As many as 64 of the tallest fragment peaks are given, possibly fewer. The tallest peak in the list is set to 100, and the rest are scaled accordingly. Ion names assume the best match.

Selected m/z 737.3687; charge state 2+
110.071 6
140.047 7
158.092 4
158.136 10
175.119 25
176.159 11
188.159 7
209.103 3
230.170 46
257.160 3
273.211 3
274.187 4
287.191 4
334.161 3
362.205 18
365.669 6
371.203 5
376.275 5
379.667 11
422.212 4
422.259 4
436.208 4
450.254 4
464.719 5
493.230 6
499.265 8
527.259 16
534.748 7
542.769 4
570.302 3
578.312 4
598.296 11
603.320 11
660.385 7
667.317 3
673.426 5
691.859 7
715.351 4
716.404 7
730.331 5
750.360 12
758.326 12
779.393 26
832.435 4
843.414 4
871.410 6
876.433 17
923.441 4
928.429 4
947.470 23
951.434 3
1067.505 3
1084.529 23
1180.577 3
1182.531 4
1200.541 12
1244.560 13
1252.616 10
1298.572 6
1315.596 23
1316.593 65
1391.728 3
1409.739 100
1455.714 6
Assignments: 175.119 = y1 +R, 274.187 = y2 +V, 603.320 = y6, 716.404 = y7 +I, 876.433 = y8 +C[+57.0215], 947.470 = y9 +A, 1084.529 = y10 +H, 542.769 = y10^2+, 527.259 = b2 +[+229.1629]-C[+57.0215]H, 598.296 = b3 +A, 758.326 = b4 +C[+57.0215], 871.410 = b5 +I, 436.208 = b5^2+, 928.429 = b6 +G, 464.719 = b6^2+, 493.230 = b7^2+ +G, 1200.541 = b9 +TN, 158.092 = y1-NH3, 257.160 = y2-NH3, 371.203 = y3-NH3, 1067.505 = y10-NH3, 534.748 = b8-H2O^2+, 1182.531 = b9-H2O, 362.205 = a1, 499.265 = a2, 570.302 = a3, 730.331 = a4, 843.414 = a5, 110.071 = immonium H, 230.170 = cleaved tag
Match: [+229.1629]-C[+57.0215]HAC[+57.0215]IGGTNVR
Estimated confidence: 99%
Alternatives: none found
PTMs: a TMT 6/10/11-plex tag on the N-terminus, carbamidomethylation on C1 and carbamidomethylation on C4
Molecular formula: C56[13C]4H101N20[15N]O18S2
Precursor error: +3.3 ppm
Matched intensity: 44%
Backbone bonds with an ion: 9 of 10
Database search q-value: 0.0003
From protein: RNA helicase (NEMVEDRAFT_v1g236625, A7RTJ5)
Residues whose order the peaks leave open: T8-N9

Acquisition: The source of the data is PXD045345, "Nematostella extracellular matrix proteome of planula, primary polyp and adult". Material from Nematostella vectensis was analysed. Recorded for this sample: material: decellularized mesoglea (extracellular matrix). Digestion: trypsin. Mass spectrometer: Q Exactive.